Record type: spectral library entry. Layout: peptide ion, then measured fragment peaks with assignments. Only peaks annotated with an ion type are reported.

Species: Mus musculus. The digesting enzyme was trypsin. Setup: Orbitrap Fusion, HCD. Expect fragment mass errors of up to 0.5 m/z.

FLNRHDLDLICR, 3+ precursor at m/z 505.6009
- 120.16[39] immonium F
- 156.97[47] y1-18
- 175.18[29] y1
- 233.16[48] a2
- 261.07[13] b2 or y2-17
- 278.15[13] y2
- 391.21[20] y3
- 392.20[42] b6(2+)
- 456.74[16] y11(3+)
- 492.64[6] y8(2+)
- 619.27[51] y5
- 620.18[24] y5 13C
- 628.01[100] y10(2+)
- 684.51[53] y11(2+)
- 732.41[23] y6
- 733.40[9] y6 13C
- 783.43[9] b6
- 784.33[5] b6 13C
- 847.23[15] y7
- 848.24[5] y7 13C
- 984.47[6] y8
- 985.48[2] y8 13C
- 1011.46[5] b8
- 1012.48[3] b8 13C
- 1124.70[1] b9
Certainty: 99%

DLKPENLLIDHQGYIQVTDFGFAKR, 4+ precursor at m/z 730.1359
- 120.31[15] immonium F
- 136.11[27] immonium Y
- 175.02[19] y1
- 201.16[33] a2
- 261.16[11] y4(2+)
- 339.27[8] b3-18
- 363.33[38] y6(2+)
- 374.23[20] y3
- 420.80[18] y7(2+)
- 454.22[11] b4
- 471.31[30] y8(2+)
- 521.00[19] y9(2+)
- 576.66[15] b10(2+)
- 578.30[53] y5
- 579.24[15] y5 13C
- 583.41[14] b5
- 641.34[25] y11(2+)
- 693.59[20] b18(3+)
- 709.30[24] b12(2+)
- 725.60[89] y6
- 737.73[26] b13(2+)
- 819.15[100] b14(2+)
- 840.46[44] y7
- 854.62[52] y22(3+)
- 875.52[77] b15(2+)
- 923.56[23] b8
- 939.69[68] b16(2+)
- 941.50[84] y8
- 942.48[37] y8 13C
- 1040.66[27] y9
- 1045.69[10] y18-18(2+)
- 1054.94[22] y18(2+)
- 1151.69[11] b10
- 1168.70[22] y10
- 1169.68[19] y10 13C
- 1398.87[4] b12-18
Certainty: 99%